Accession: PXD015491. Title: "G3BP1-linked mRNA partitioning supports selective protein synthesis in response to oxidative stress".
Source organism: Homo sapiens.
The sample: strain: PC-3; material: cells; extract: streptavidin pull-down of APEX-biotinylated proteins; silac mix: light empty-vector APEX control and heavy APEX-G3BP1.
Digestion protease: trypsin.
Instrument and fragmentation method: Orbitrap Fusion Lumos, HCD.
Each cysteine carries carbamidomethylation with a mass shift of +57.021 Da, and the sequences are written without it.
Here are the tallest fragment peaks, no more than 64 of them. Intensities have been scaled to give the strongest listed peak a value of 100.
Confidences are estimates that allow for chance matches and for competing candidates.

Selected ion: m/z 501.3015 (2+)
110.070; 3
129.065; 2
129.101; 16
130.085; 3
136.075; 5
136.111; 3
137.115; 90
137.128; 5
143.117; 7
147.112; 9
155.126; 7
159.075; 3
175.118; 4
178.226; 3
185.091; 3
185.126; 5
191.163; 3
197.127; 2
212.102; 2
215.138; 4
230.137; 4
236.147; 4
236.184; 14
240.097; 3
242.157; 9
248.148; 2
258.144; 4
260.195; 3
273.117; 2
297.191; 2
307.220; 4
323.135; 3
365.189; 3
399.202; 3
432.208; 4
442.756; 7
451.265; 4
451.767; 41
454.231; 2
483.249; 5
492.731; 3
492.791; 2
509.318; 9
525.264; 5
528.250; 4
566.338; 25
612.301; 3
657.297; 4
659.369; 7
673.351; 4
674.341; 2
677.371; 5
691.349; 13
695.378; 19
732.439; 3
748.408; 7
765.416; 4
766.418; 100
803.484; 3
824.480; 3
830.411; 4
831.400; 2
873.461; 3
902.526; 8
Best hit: VK[+8.0142]AEGPGLSK[+8.0142]
Confidence: secure
Also possible: none
Formula: C31[13C]12H76N8[15N]4O14 | Error: -0.3 ppm | Explained intensity: 65% | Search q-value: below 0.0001 | Protein's organism: Homo sapiens | Measured neutral mass: 1000.588 Da | Residues the ladder does not order: P6-L8
Explained peaks: 155.126: y1 | 242.157: y2 | 509.318: y5 | 566.338: y6 | 695.378: y7 | 766.418: y8 | 902.526: y9 | 451.767: y9^2 | 236.184: b2 | 307.220: b3 | 137.115: y1-18 | 677.371: y7-18 | 748.408: y8-18 | 442.756: y9-18^2 | 492.791: p-17^2 | 212.102: GPG internal | 258.144: GLS internal